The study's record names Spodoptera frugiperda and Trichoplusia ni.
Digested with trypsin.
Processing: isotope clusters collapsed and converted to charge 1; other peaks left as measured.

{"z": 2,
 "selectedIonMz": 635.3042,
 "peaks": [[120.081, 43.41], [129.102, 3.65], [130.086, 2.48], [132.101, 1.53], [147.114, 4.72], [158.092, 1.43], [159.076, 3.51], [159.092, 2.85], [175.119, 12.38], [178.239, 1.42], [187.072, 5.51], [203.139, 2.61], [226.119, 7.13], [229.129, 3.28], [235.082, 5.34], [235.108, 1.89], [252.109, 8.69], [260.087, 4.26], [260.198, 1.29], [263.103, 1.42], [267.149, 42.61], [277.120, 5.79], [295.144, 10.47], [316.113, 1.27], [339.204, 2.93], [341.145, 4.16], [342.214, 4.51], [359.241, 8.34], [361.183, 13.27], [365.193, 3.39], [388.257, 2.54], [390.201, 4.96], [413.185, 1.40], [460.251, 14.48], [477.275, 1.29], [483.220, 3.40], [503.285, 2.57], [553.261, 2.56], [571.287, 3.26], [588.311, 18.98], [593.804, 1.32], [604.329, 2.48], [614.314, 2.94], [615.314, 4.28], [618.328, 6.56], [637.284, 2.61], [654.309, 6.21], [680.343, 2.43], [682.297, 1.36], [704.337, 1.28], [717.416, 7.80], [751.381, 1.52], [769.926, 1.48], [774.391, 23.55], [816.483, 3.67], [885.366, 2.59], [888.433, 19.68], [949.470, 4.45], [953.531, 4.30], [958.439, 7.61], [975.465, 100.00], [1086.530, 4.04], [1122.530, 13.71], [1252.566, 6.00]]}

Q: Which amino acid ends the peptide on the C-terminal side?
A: Arginine (R)

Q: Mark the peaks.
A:
* 120.081 = F immonium
* 158.092 = y1-17
* 159.076 = GE-28 internal
* 159.092 = W immonium
* 175.119 = y1
* 187.072 = GE internal
* 235.108 = FS internal
* 267.149 = a2
* 295.144 = b2
* 361.183 = y3
* 460.251 = y4
* 553.261 = y9-17(2+)
* 571.287 = y5-17
* 588.311 = y5
* 654.309 = a5
* 682.297 = b5
* 774.391 = y6
* 888.433 = y7
* 958.439 = y8-17
* 975.465 = y8
* 1122.530 = y9

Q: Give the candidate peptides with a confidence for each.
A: FFSNWQVGER
Probability: 99%

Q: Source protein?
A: Survival of motor neuron-related-splicing factor 30 (LOC113496415, A0A7E5VTD4, Trichoplusia ni), residues 83 to 92.